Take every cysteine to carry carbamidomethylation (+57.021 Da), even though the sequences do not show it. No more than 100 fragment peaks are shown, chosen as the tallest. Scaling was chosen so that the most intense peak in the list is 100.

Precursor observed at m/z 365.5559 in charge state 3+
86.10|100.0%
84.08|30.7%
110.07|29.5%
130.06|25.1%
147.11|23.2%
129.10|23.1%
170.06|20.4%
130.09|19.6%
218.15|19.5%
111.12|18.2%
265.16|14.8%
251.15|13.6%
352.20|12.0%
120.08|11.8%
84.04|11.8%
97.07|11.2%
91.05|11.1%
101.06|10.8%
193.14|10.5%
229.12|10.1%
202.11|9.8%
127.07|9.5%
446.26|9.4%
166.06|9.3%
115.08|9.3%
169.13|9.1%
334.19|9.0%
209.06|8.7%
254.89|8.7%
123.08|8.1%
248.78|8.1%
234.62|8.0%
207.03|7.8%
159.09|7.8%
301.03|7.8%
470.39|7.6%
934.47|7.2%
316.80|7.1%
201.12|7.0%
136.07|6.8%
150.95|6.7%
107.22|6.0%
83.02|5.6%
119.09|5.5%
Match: TLHLALDLAK (90%)
Modified residues: none
Precursor error: -3.4 ppm
Share of listed intensity explained: 46%
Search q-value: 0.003
Source protein: Putative 3-hydroxybutyryl-CoA dehydrogenase (mmgB, A0A0K2G6D3)
Protein positions: 166-175
Species: Nitrospira moscoviensis
Residues the ladder does not order: T1-H3, L4-L6, D7-L8
Fragment annotation: imm K-NH3 at 84.08; imm L/I at 86.10; imm H at 110.07; y1-H2O at 129.10; y1-NH3 at 130.09; y1 at 147.11; y2-NH3 at 201.12; y2 at 218.15; b3-H2O at 334.19; b3 at 352.20; y4 at 446.26

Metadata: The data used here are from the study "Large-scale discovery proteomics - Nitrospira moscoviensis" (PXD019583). Derived from Nitrospira moscoviensis. Recorded for this sample: run type: fraction series; strain: M-1; genome: NZ_CP011801.1; material: cells; medium: NOB mineral salts medium with nitrite; setting: membrane bioreactor, steady state; extract: soluble protein fraction, high pH reversed-phase fractionated; fraction: high pH fraction 6. The protein sample was treated with trypsin for digestion. Data were collected on Q Exactive.